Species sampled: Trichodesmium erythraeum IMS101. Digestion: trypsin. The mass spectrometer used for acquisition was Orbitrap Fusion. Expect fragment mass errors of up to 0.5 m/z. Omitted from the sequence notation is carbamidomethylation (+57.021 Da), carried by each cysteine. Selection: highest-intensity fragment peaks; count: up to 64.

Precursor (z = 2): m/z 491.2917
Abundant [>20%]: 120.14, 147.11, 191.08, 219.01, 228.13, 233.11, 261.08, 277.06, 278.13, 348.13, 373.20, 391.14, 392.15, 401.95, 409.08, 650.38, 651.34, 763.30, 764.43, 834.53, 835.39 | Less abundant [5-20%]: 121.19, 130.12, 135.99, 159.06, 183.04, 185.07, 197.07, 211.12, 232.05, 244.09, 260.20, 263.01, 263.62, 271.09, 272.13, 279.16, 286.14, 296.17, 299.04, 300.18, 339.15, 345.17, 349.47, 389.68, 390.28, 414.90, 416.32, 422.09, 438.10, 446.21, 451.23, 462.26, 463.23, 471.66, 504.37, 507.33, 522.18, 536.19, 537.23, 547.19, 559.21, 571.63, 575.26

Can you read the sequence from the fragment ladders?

Precursor neutral mass is 980.569 Da (m/z 491.2917, charge state 2+).

Stepping through the y ions from the C-terminus, beginning from water plus a proton (19.018):
y1 147.11: +128.09 = K/Q
y2 260.20: +113.09 = L/I
y3 373.20: +113.00 = L/I
y4 536.19: +162.99 = Y
y5 650.38: +114.19 = N
y6 763.30: +112.92 = L/I
y7 834.53: +71.23 = A
Beyond the last y ion, up to the whole peptide (MH+): 147.05 = F

b series (read from the N-terminus; start 1.007, a proton):
b2 219.01: +218.00 = a gap that may be A + F, or A + M(+15.99), or M + S (this step gives no order)
b4 446.21: +227.20 = a gap that may be A + R, or K/Q + V, or L/I + N (this step gives no order)

The peptide FAINYLIK is the match, with a theoretical mass of 980.570 Da. The ladders do not distinguish L from I or K from Q.

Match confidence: firm
Annotation: Y immonium at 135.99 | y1 at 147.11 | a2 at 191.08 | b2 at 219.01 | y2 at 260.20 | y3 at 373.20 | b4 at 446.21 | y4 at 536.19 | y5 at 650.38 | y6 at 763.30 | y7 at 834.53